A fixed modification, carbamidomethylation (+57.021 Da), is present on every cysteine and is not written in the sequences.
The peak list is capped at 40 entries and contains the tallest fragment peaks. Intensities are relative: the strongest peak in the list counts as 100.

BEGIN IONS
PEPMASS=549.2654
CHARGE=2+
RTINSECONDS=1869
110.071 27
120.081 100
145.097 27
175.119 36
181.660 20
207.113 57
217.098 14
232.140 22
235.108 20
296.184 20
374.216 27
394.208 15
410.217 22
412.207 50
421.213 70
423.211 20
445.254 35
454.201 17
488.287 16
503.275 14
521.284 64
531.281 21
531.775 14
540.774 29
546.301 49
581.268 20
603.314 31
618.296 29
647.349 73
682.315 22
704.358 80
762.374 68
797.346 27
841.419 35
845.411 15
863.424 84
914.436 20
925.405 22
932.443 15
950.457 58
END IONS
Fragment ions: 120.08 [imm F] | 175.12 [y1+] | 207.11 [a2+] | 217.10 [b2-H2O+] | 235.11 [b2+] | 374.22 [y3+] | 423.21 [y8-H2O++] | 445.25 [y4+] | 546.30 [y5+] | 647.35 [y6+] | 762.37 [y7+] | 845.41 [y8-H2O+] | 863.42 [y8+] | 932.44 [y9-H2O+] | 950.46 [y9+]
Interpretation: FSTDTTAAQR
Match probability: 99%
Modified residues: none; Calculated monoisotopic mass: 1096.5149 Da; Mass error: +1.2 ppm; Share of listed intensity explained: 48%; Backbone bonds with an ion: 8 of 9; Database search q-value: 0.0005; Source protein: Uridylate kinase (pyrH, P9WHK5); Location: 163-172; Precursor neutral mass: 1096.516 Da; Order taken from the database: A8-Q9

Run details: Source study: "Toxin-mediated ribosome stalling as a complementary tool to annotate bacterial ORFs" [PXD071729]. Origin (species): Mycobacterium tuberculosis H37Rv. The protein sample was treated with trypsin for digestion. The instrument in this experiment was Orbitrap Eclipse.